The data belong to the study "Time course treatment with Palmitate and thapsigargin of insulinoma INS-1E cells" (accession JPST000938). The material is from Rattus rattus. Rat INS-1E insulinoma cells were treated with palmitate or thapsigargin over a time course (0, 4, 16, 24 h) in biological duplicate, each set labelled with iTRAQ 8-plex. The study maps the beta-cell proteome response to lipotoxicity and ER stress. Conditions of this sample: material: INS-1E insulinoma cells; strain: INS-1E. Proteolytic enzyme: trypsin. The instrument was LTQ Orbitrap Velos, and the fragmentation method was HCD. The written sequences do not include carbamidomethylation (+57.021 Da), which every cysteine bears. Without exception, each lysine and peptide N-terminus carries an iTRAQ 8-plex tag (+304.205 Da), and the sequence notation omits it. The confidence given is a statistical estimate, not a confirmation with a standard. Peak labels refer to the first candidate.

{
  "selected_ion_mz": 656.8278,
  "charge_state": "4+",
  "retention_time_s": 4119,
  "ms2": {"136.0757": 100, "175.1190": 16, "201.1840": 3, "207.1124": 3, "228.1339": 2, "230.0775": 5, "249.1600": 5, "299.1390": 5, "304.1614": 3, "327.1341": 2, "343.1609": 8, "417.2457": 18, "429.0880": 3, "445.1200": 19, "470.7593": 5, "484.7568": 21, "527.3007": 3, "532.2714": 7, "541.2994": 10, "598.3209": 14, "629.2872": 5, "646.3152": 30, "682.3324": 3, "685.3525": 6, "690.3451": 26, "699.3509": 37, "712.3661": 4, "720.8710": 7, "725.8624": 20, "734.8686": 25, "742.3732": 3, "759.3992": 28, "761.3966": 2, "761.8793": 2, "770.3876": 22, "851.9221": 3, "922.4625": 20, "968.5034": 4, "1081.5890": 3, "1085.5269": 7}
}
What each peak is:
- immonium Y, 136.08
- y1, 175.12
- int LN, 228.13
- int ND, 230.08
- int YY-CO, 299.14
- y2, 304.16
- int YY, 327.13
- int LND, 343.16
- y3, 417.25
- b5++, 484.76
- y4, 532.27
- b6++, 541.30
- b7++, 598.32
- y5-NH3, 629.29
- y5, 646.32
- b9-H2O++, 690.35
- b9++, 699.35
- b10-H2O++, 725.86
- b10++, 734.87
- y6-NH3, 742.37
- y6, 759.40
- b11-NH3++, 761.88
- b11++, 770.39
- b12++, 851.92
- y7, 922.46
- b5, 968.50
- b6, 1081.59
- y8, 1085.53
Interpretation: SREYQLNDSAAYYLNDLER, near certain, 99%
Modified residues: only the fixed ones
Error: -0.0 ppm
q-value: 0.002
Measured neutral mass: 2623.282 Da